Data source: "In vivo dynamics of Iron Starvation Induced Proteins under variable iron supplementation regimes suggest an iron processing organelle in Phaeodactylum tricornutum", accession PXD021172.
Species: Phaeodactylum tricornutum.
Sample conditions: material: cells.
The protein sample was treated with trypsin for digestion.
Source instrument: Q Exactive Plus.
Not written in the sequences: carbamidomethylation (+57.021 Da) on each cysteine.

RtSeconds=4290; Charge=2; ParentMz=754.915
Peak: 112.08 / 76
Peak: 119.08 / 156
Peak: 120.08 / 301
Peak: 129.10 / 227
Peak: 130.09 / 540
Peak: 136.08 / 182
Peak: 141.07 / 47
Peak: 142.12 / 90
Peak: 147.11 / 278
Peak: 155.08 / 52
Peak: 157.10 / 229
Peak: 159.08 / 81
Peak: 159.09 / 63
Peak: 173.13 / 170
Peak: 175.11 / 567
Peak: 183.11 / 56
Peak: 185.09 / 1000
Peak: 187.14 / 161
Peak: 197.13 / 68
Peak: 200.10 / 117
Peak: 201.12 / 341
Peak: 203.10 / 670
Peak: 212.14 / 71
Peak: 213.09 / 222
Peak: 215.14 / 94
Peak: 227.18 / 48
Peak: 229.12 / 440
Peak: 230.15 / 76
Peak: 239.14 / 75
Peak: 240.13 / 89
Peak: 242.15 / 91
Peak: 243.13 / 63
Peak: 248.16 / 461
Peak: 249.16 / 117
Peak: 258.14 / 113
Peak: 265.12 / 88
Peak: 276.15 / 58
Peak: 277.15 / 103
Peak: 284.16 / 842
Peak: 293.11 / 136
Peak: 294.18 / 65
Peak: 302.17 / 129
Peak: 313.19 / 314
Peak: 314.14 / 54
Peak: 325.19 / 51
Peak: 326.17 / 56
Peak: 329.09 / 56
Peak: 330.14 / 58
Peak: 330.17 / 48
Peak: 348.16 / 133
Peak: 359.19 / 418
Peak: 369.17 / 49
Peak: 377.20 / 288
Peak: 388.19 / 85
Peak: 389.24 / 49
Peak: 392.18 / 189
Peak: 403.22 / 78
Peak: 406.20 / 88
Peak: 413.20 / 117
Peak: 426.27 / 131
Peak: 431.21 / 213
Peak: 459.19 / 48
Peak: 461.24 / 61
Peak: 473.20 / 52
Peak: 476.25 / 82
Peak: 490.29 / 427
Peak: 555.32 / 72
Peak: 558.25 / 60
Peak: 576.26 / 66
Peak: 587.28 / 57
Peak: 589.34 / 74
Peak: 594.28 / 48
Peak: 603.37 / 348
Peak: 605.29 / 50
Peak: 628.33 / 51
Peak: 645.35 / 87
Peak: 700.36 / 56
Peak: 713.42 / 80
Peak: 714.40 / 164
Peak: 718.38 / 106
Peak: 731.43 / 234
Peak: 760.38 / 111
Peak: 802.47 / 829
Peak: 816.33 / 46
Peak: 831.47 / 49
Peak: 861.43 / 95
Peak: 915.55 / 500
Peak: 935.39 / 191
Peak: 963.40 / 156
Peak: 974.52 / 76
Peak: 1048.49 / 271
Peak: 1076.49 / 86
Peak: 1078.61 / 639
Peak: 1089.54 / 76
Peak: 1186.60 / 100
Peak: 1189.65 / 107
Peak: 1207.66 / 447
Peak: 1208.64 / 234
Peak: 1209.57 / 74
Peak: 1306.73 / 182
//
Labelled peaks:
185.09,b2-H2O
284.16,b3-H2O
802.47,y7
203.10,b2
1078.61,y9
175.11,a2
130.09,y1-NH3
915.55,y8
248.16,y2
1207.66,y10
229.12,VE internal
490.29,y4
359.19,y3-H2O
603.37,y5
201.12,TV internal
313.19,LAQ internal
377.20,y3
147.11,y1
731.43,y6
129.10,y1-H2O
431.21,b4
392.18,VEY internal
136.08,Y immonium
1306.73,y11
173.13,TV-CO internal
714.40,y6-NH3
293.11,EY internal
426.27,LAQL internal
302.17,b3
200.10,AQ internal
249.16,YL-CO internal
413.20,b4-H2O
1189.65,y10-H2O
277.15,YL internal
215.14,LE-CO internal
242.15,QL internal
265.12,EY-CO internal
406.20,EYL internal
645.35,y11-NH3^2
388.19,EYL-H2O internal
476.25,YLAQ internal
713.42,y6-H2O
403.22,a4
230.15,y2-H2O
576.26,b5-H2O
243.13,LE internal
183.11,TV-H2O internal
227.18,LL internal
330.17,TVE internal
594.28,b5
Peptide: TTVEYLAQLLETK - almost certain
Share of listed intensity explained: 73% | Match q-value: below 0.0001 | Source protein: Acetyl-coa carboxylase (ACC1, B7G7S4) | Protein's organism: Phaeodactylum tricornutum | Neutral mass: 1507.815 Da